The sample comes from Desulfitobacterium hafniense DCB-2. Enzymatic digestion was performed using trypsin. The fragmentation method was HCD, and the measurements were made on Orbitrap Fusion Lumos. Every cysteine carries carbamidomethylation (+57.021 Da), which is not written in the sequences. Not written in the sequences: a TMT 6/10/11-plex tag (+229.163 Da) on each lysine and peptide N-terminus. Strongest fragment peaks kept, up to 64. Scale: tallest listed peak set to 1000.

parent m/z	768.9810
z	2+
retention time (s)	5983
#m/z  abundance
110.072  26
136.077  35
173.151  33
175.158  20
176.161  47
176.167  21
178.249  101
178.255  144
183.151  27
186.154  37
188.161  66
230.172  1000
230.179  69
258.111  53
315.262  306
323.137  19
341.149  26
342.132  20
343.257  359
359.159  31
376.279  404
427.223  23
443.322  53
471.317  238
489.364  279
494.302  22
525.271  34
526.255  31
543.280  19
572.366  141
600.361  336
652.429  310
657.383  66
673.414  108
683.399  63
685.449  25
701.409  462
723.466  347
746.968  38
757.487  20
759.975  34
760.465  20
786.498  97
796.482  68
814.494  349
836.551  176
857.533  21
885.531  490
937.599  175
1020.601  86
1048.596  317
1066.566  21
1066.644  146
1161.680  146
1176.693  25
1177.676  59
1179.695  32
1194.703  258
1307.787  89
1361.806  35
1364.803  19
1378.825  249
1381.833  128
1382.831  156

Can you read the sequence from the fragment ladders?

The precursor's neutral mass is 1535.947 Da, given m/z 768.9810 and charge 2+.

We read the y series from the C-terminus, starting from water plus a proton (19.018):
y1 376.279: +357.261 = K(+229.16)
y2 489.364: +113.085 = L/I
y3 652.429: +163.065 = Y
y4 723.466: +71.037 = A
y5 836.551: +113.085 = L/I
y6 937.599: +101.048 = T
y7 1066.644: +129.045 = E
y8 1194.703: +128.059 = Q
Between the last y ion and the whole peptide (MH+): 342.25 = L/I with the terminal +229.16

From the N-terminus, the b series, with one proton (1.007) as its origin:
b1 343.257: +342.250 = L/I with the terminal +229.16
b2 471.317: +128.060 = Q
b3 600.361: +129.044 = E
b4 701.409: +101.048 = T
b5 814.494: +113.085 = L/I
b6 885.531: +71.037 = A
b7 1048.596: +163.065 = Y
b8 1161.680: +113.084 = L/I
How far from the last b ion to MH+ minus water? 357.26 = K(+229.16)

The sequence assigned to this spectrum is IQETIAYLK, and its computed mass is 1535.933 Da. The mass differences alone cannot distinguish L from I.

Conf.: confident, 99%
What each peak is: 136.08 -> imm(Y); 230.17 -> cleaved tag; 258.11 -> internal QE; 315.26 -> a1; 341.15 -> internal QET-H2O; 343.26 -> b1; 359.16 -> internal QET; 376.28 -> y1; 443.32 -> a2; 471.32 -> b2; 489.36 -> y2; 572.37 -> a3; 600.36 -> b3; 652.43 -> y3; 673.41 -> a4; 683.40 -> b4-H2O; 701.41 -> b4; 723.47 -> y4; 759.98 -> p-H2O++; 760.47 -> p-NH3++; 786.50 -> a5; 796.48 -> b5-H2O; 814.49 -> b5; 836.55 -> y5; 857.53 -> a6; 885.53 -> b6; 937.60 -> y6; 1020.60 -> a7; 1048.60 -> b7; 1066.64 -> y7; 1161.68 -> b8; 1176.69 -> y8-H2O; 1177.68 -> y8-NH3; 1194.70 -> y8